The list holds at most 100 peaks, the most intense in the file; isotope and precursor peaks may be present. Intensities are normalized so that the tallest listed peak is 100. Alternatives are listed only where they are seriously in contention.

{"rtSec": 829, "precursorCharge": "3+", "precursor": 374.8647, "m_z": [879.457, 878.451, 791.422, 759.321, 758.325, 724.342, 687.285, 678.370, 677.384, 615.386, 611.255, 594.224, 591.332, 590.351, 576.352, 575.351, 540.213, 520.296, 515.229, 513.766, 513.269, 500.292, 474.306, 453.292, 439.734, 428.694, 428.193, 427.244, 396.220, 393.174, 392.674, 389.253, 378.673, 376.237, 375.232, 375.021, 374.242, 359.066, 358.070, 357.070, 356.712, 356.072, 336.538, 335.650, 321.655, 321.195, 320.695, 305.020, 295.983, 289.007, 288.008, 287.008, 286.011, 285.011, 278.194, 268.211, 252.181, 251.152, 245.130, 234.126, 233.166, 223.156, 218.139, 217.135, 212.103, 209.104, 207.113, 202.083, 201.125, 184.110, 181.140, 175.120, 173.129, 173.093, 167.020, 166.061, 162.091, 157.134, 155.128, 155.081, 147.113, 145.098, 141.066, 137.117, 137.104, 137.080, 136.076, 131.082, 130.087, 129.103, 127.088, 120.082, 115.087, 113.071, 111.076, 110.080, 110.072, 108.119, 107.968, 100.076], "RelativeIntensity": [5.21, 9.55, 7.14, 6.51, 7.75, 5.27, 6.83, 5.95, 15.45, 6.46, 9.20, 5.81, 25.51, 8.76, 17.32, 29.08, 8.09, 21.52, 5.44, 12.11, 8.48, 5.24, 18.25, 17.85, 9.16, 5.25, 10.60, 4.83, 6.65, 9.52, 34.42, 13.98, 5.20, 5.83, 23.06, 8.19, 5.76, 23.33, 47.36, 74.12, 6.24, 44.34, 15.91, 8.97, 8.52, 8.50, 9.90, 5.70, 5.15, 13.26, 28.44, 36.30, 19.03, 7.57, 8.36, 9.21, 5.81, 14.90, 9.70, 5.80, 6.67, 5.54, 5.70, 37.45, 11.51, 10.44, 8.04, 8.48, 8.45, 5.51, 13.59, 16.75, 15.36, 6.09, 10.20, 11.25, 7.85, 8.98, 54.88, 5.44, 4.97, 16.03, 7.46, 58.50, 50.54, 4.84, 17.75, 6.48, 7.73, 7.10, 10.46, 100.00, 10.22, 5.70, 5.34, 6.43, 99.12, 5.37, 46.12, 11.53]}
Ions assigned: y1 +K[Label:13C(6)15N(2)] (155.128), y2 +L (268.211), y4 +NA (453.292), y5 +H (590.351), y6 +S (677.384), y7 +N (791.422), y7^2+ (396.220), y8 +S (878.451), y8^2+ (439.734), y9^2+ +F (513.269), b2 +PF (245.130), b6^2+ (335.650), b7^2+ +N (392.674), b8^2+ +A (428.193), y1-H2O (137.117), b5-H2O (515.229), a2 (217.135), Imm-H (110.072), Imm-F (120.082), Imm-H isotope (111.076), a2 isotope (218.139), b7^2+ isotope (393.174), b8^2+ isotope (428.694), y8 isotope (879.457)
Match: PFSNSHNALK[Label:13C(6)15N(2)], 99%
PTMs: a heavy SILAC label on K10
Molecular formula: C43[13C]6H75N13[15N]2O15
Share of listed intensity explained: 35%
Bonds covered: 9 of 9
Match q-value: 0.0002
Species: Homo sapiens
Measured neutral mass: 1121.572 Da
Stretches of unproven order: none

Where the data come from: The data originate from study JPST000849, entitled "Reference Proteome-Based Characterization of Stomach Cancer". The biological source of the sample is Homo sapiens. Conditions of this sample: strain: SNU-16; material: cells; health: stomach cancer; fraction: fraction 6. Protease used: trypsin. The fragmentation method was HCD, and the measurements were made on Q Exactive.